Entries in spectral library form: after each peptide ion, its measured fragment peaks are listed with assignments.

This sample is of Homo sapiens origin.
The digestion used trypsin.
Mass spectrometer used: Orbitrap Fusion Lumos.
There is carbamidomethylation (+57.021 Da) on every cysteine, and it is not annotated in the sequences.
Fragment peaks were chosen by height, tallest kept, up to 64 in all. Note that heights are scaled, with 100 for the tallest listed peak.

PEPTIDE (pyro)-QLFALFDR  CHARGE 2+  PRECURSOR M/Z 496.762
[107.527, 2.6] [107.579, 2.1] [120.080, 100.0] [imm(F)] [130.831, 2.5] [132.102, 9.0] [136.074, 3.0] [147.114, 3.3] [159.091, 10.2]
[175.119, 27.2] [y1] [178.220, 7.0] [187.636, 3.7] [189.087, 10.6] [191.117, 10.2] [FA-28 internal] [197.128, 8.0] [a2] [217.082, 5.6] [219.112, 8.6] [FA internal]
[225.122, 4.8] [b2] [245.128, 6.7] [256.338, 3.4] [290.146, 13.7] [y2] [301.156, 6.0] [303.649, 4.3] [344.197, 11.3] [a3] [372.192, 54.7] [b3]
[437.214, 78.4] [y3] [441.250, 7.5] [y7^2] [443.229, 20.6] [b4] [550.298, 76.0] [y4] [621.334, 55.6] [y5] [689.032, 4.3] [768.403, 12.3] [y6] [791.340, 4.3]
Probability correct: 99%

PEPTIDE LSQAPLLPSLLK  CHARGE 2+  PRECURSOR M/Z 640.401
[120.080, 17.1] [129.101, 3.3] [y1-18] [136.075, 4.8] [147.112, 4.7] [y1] [159.091, 3.9] [171.113, 3.1] [172.108, 4.3] [QA-28 internal] [173.128, 6.9] [a2]
[175.118, 3.2] [183.112, 2.8] [b2-18] [183.149, 4.7] [199.182, 3.3] [200.102, 5.2] [QA internal] [201.122, 4.5] [b2] [216.097, 7.9] [SQ internal] [226.119, 3.4]
[233.164, 25.6] [249.158, 3.9] [253.142, 2.6] [261.159, 12.7] [287.134, 11.1] [SQA internal] [298.176, 3.5] [LPS internal] [310.697, 2.6] [311.171, 15.0] [b3-18]
[324.227, 3.4] [PLL internal] [329.181, 13.3] [b3] [380.529, 3.3] [400.217, 9.2] [b4] [411.261, 6.4] [LLPS internal] [440.796, 9.7] [y8^2] [473.766, 3.7] [479.336, 3.3]
[509.280, 4.1] [531.336, 6.3] [y10-18^2] [557.365, 45.0] [y5] [621.387, 4.5] [663.324, 13.3] [668.312, 4.4] [670.449, 12.7] [y6] [671.439, 3.7]
[672.385, 4.4] [778.349, 8.4] [783.540, 4.1] [y7] [787.472, 4.8] [849.388, 5.7] [880.389, 5.4] [880.585, 100.0] [y8] [906.408, 29.5]
[951.620, 23.0] [y9] [1019.493, 16.6] [1079.672, 5.5] [y10] [1166.700, 4.9] [y11]
Probability correct: 99%

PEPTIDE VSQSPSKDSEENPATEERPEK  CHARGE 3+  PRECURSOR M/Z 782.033
[159.113, 7.8] [a2] [169.097, 11.4] [b2-18] [187.108, 8.0] [b2] [198.086, 8.5] [SQ-18 internal] [199.071, 6.6] [216.098, 19.9] [SQ internal] [226.081, 7.8] [285.119, 6.2] [SQS-18 internal]
[297.155, 11.8] [b3-18] [303.129, 6.7] [SQS internal] [313.185, 7.0] [PSK internal] [315.166, 6.3] [b3] [373.210, 10.8] [y3] [384.185, 7.9] [b4-18] [402.198, 14.6] [b4] [444.728, 6.8] [y7^2]
[519.766, 10.5] [y9-18^2] [528.770, 50.0] [y9^2] [585.788, 9.4] [y10^2] [642.301, 5.6] [644.291, 7.2] [PSKDSE internal] [644.782, 6.9] [b12^2] [658.351, 19.7] [y5] [729.360, 5.7]
[749.011, 8.6] [y20^3] [750.356, 49.6] [760.351, 11.7] [770.357, 7.3] [773.333, 21.2] [773.867, 7.2] [776.360, 12.9] [parent-17^3] [787.393, 27.1] [y6]
[870.358, 6.2] [871.393, 10.9] [y15-17^2] [887.370, 22.8] [888.438, 100.0] [y7] [899.416, 6.3] [b9-17] [910.421, 7.2] [916.435, 7.1] [b9] [928.434, 16.5]
[929.413, 6.1] [941.451, 6.6] [959.477, 38.5] [y8] [963.442, 18.5] [y17-17^2] [971.951, 37.8] [y17^2] [974.406, 16.5] [986.444, 6.0] [b18^2] [1006.958, 9.7] [y18-17^2]
[1015.466, 20.0] [y18^2] [1039.499, 9.1] [y9-17] [1045.467, 13.4] [b10] [1056.528, 96.4] [y9] [1070.997, 6.9] [1115.017, 6.1] [1123.019, 7.2] [y20^2] [1170.564, 14.0] [y10]
[1174.522, 20.6] [b11] [1189.486, 8.8] [1270.579, 5.6] [1271.548, 9.5] [b12-17] [1288.564, 48.5] [b12] [1516.706, 6.2] [1630.729, 6.5] [y14] [1631.677, 6.2]
Probability correct: 99%

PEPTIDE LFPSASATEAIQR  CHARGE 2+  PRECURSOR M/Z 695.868
[129.102, 8.2] [130.086, 4.7] [136.075, 6.1] [147.112, 7.1] [157.097, 10.6] [159.091, 4.2] [167.081, 4.6] [175.119, 13.1] [y1]
[183.149, 4.3] [185.092, 13.4] [199.107, 6.0] [227.102, 11.7] [233.094, 4.0] [233.165, 18.9] [a2] [235.119, 4.9] [238.118, 13.1] [PSA-18 internal]
[245.128, 6.0] [256.129, 6.9] [PSA internal] [261.159, 7.6] [b2] [303.178, 4.1] [y2] [322.187, 5.8] [330.169, 4.1] [338.162, 21.4] [343.161, 5.2] [PSAS internal]
[356.173, 30.3] [413.169, 5.9] [480.227, 4.2] [484.207, 3.9] [487.300, 8.7] [y4] [522.270, 4.1] [556.791, 8.5] [y11-18^2] [565.795, 38.7] [y11^2]
[577.298, 4.3] [577.800, 7.6] [583.270, 3.7] [593.302, 4.4] [606.301, 6.5] [616.343, 5.7] [y5] [638.816, 19.7] [677.338, 10.7]
[686.835, 4.1] [717.403, 32.8] [788.429, 20.0] [y7] [790.421, 5.1] [793.423, 11.4] [864.458, 15.0] [868.405, 3.7] [875.460, 32.0] [y8]
[919.435, 26.6] [937.491, 9.7] [946.497, 30.0] [y9] [959.453, 6.6] [976.510, 3.8] [993.512, 5.4] [1015.518, 6.1] [y10-18] [1018.504, 3.9]
[1033.530, 41.8] [y10] [1034.541, 100.0] [1050.523, 22.3] [1052.516, 3.9] [1130.581, 46.4] [y11] [1179.569, 15.7] [1252.595, 4.2] [1276.621, 4.7]
Probability correct: 99%

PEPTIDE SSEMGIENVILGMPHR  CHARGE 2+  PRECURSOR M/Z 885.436
[147.112, 6.9] [157.059, 7.8] [b2-18] [169.096, 43.3] [171.112, 13.8] [GI internal] [175.070, 8.1] [b2] [175.118, 43.2] [y1] [178.193, 12.1] [199.107, 10.7]
[226.117, 49.0] [256.127, 6.0] [268.163, 10.5] [286.102, 38.6] [b3-18] [297.154, 45.4] [302.151, 6.1] [MGI internal] [304.112, 26.4] [b3] [333.191, 41.4]
[343.161, 6.9] [ENV internal] [354.148, 7.9] [357.175, 9.1] [IEN internal] [385.172, 21.6] [392.203, 17.3] [y3-17] [404.228, 26.4] [409.229, 66.0] [y3] [413.184, 6.3]
[455.238, 6.8] [456.242, 10.3] [IENV internal] [474.165, 11.6] [b5-18] [482.204, 45.6] [483.215, 11.5] [484.236, 14.4] [492.173, 15.0] [b5] [524.244, 34.9]
[540.269, 7.2] [y4] [553.242, 53.1] [577.262, 10.1] [a6] [587.247, 7.1] [b6-18] [597.290, 69.5] [y5] [605.257, 8.6] [b6] [629.337, 35.6] [639.271, 7.6]
[710.370, 53.3] [y6] [739.320, 8.4] [748.339, 9.0] [752.338, 20.1] [823.457, 77.8] [y7] [857.378, 25.7] [922.526, 20.9] [y8] [947.413, 10.3] [b9]
[1020.436, 49.3] [1036.566, 54.0] [y9] [1119.509, 19.8] [1147.573, 8.8] [1148.589, 9.6] [y10-17] [1165.607, 100.0] [y10] [1176.585, 5.9] [1248.550, 8.2]
[1278.689, 20.4] [y11] [1305.568, 35.7] [1335.711, 52.9] [y12] [1406.610, 23.5] [1466.743, 14.1] [y13] [1503.664, 95.9] [1602.706, 12.4] [1603.751, 8.5]
Probability correct: 99%